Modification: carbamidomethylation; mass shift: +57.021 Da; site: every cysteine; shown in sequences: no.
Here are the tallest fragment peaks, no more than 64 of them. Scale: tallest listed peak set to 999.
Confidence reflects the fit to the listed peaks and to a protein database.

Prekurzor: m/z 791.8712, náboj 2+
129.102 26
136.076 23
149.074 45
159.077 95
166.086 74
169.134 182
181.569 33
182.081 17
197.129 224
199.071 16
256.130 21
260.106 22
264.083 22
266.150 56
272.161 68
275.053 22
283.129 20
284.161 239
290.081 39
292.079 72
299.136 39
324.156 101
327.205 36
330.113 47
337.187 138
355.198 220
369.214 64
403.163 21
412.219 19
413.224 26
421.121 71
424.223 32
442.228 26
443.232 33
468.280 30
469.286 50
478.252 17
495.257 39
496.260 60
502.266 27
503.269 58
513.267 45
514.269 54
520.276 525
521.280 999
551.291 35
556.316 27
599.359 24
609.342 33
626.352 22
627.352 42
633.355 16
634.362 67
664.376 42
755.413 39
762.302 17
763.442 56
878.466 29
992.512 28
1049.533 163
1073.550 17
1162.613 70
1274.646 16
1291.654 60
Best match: MCELGNDVINRVY
Reliability: probable
Mods: only the fixed ones; Formula: C66H107N19O22S2; Monoisotopic mass: 1581.7279 Da; Error: -0.1 ppm; Share of listed intensity explained: 14%; Backbone bonds with an ion: 9 of 12; Protein match: Arf-GAP with coiled-coil, ANK repeat and PH domain-containing protein 2 (ACAP2, Q15057); Taxon: Homo sapiens; Observed mass: 1581.728 Da; Residues whose order the peaks leave open: M1-C2, N10-V12
Fragment matches:
129.102 26 ?
136.076 23 Y immonium
149.074 45 ?
159.077 95 ?
166.086 74 ?
169.134 182 ?
181.569 33 ?
182.081 17 y1
197.129 224 ?
199.071 16 ?
256.130 21 ?
260.106 22 ?
264.083 22 a2
266.150 56 ?
272.161 68 ?
275.053 22 ?
283.129 20 ?
284.161 239 ?
290.081 39 ?
292.079 72 b2
299.136 39 ?
324.156 101 ?
327.205 36 ?
330.113 47 ?
337.187 138 ?
355.198 220 ?
369.214 64 ?
403.163 21 ?
412.219 19 ?
413.224 26 ?
421.121 71 b3
424.223 32 ?
442.228 26 ?
443.232 33 ?
468.280 30 ?
469.286 50 ?
478.252 17 ?
495.257 39 ?
496.260 60 ?
502.266 27 ?
503.269 58 ?
513.267 45 ?
514.269 54 ?
520.276 525 ?
521.280 999 ?
551.291 35 y4
556.316 27 ?
599.359 24 ?
609.342 33 ?
626.352 22 ?
627.352 42 ?
633.355 16 ?
634.362 67 ?
664.376 42 y5
755.413 39 ?
762.302 17 ?
763.442 56 y6
878.466 29 y7
992.512 28 y8
1049.533 163 y9
1073.550 17 ?
1162.613 70 y10
1274.646 16 y11-NH3
1291.654 60 y11

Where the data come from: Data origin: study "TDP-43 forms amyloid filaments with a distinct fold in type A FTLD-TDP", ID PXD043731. organism=Homo sapiens. Proteins were proteolysed with chymotrypsin. The mass spectrometer used was Orbitrap Eclipse, with HCD as the fragmentation method.